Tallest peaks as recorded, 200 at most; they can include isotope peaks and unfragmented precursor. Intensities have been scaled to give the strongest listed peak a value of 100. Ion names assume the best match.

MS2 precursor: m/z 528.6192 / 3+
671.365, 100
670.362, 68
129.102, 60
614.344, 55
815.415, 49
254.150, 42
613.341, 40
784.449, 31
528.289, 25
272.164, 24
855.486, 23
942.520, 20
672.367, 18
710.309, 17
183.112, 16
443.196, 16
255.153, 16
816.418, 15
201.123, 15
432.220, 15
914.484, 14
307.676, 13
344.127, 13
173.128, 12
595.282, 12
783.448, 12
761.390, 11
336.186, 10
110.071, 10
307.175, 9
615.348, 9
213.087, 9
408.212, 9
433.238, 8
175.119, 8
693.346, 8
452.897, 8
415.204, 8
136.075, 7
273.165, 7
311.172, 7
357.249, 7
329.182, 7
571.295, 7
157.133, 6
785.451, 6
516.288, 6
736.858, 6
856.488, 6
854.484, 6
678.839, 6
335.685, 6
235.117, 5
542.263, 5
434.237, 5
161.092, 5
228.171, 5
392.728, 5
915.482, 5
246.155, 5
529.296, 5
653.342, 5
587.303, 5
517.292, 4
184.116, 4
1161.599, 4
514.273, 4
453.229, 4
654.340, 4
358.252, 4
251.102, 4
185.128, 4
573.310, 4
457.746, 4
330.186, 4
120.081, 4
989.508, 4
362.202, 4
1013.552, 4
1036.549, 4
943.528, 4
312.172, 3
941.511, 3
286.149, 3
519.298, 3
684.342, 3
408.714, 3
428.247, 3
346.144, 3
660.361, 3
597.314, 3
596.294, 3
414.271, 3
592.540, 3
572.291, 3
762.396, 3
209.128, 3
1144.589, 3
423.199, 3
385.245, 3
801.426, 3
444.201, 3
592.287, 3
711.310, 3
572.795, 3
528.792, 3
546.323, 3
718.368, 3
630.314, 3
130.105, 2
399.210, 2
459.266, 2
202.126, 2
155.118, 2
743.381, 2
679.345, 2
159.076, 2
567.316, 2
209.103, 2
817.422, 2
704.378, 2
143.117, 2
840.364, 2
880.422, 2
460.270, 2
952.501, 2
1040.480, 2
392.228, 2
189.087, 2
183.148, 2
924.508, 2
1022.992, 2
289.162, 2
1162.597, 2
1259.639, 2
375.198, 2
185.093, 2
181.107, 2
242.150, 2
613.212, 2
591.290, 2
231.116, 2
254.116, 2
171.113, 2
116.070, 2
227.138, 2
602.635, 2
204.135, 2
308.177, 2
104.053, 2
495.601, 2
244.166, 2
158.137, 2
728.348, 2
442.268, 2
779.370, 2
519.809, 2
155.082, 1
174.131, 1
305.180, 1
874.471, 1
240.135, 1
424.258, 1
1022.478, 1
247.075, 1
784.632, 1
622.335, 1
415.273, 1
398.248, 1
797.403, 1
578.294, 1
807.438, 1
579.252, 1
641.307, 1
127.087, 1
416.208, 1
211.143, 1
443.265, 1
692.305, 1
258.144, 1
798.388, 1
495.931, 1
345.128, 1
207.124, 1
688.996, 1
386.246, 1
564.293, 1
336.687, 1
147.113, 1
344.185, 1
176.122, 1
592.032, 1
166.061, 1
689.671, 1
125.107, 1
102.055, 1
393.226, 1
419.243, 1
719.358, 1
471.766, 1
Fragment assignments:
imm. M: 104.053
imm. H: 110.071
imm. F: 120.081
y1: 175.119
y1 iso1: 176.122
b2-NH3: 211.143
b2: 228.171
b5^2: 286.149
int. MVV: 330.186
b6^2: 335.685
int. PDM: 344.127
int. PDM iso1: 345.128
int. DMV: 346.144
y7-H2O^2: 399.210
y7^2: 408.212
y7^2 iso1: 408.714
int. PDMV: 443.196
int. VVPF: 443.265
int. PDMV iso1: 444.201
y12^3: 452.897
y12^3 iso1: 453.229
y8^2: 457.746
int. PDMVV: 542.263
y10-NH3^2: 564.293
b5: 571.295
y11^2: 630.314
int. PFHTAS: 641.307
b6: 670.362
y12^2: 678.839
y12^2 iso1: 679.345
y6: 718.368
y7-H2O: 797.403
y7-NH3: 798.388
y7: 815.415
y7 iso1: 816.418
y7 iso2: 817.422
y8: 914.484
y8 iso1: 915.482
b9: 1013.552
y10: 1144.589
Proposed peptide: VKPDMVVPFHTASR [99%]
Chemical formula: C71H114N20O19S | Monoisotopic mass: 1582.8290 Da | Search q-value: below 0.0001 | Source protein: Aminotransferase (Amuc_1749, B2UML1) | Residues: 357-370 | Taxon: Akkermansia muciniphila | Order taken from the database: V1-K2, H10-S13
Probably co-isolated: TSPHPALGIDYGEAR (3+, m/z 528.60): b2 189.087, y2 246.155, y3 375.198, b4 423.199, y4 432.220, b6 591.290, y5 595.282, b7 704.378, y6 710.309, b8 761.390, y8 880.422, b10 989.508

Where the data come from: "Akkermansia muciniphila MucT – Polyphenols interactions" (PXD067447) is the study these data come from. Source organism: Akkermansia muciniphila ATCC BAA-835. Sample conditions: strain: MucT (ATCC BAA-835); material: cells; medium: basal medium; treatment: vehicle control; time: 21 h. Enzyme: trypsin. Instrument: Orbitrap Exploris 480 (fragmentation by HCD).